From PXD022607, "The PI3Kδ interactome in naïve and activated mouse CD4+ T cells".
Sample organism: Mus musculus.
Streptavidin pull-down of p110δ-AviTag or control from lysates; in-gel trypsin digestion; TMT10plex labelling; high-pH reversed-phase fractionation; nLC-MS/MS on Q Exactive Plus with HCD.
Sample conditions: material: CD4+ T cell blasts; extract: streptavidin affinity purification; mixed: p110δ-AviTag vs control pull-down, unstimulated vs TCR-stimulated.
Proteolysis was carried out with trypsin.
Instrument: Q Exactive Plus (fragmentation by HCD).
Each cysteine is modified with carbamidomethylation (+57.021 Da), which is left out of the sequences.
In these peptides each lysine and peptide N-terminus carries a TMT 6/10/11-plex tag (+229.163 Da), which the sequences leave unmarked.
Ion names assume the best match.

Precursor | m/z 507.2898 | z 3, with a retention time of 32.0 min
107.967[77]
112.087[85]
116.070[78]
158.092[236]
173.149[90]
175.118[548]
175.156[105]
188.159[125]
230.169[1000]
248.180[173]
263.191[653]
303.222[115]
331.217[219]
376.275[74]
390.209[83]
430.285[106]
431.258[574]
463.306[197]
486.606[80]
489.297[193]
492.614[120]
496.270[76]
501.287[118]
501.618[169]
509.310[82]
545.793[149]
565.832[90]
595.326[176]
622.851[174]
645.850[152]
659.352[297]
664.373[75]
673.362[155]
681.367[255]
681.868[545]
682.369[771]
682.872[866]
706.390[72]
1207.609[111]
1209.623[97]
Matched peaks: 175.118: y1 +R | 390.209: y4 +GGT | 431.258: y6++ +KN | 545.793: y9++ +GGD | 595.326: y10++ +V | 331.217: b1 +T | 430.285: b2 +V | 659.352: b5 +GGD | 565.832: b7++ +KN | 622.851: b9++ +GG | 158.092: y1-NH3 | 664.373: b10-H2O++ | 303.222: a1 | 501.287: precursor-H2O+++ | 501.618: precursor-NH3+++ | 112.087: immonium R-NH3 | 230.169: tag ion
Assignment: TVGGDKNGGTR (0.99)
Calculated mass: 1518.8520 Da; Intensity explained: 45%; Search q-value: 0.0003; From protein: Large ribosomal subunit protein eL6 (Rpl6, P47911); Organism: Mus musculus; Precursor neutral mass: 1518.848 Da; Stretches of unproven order: G3-D5, K6-N7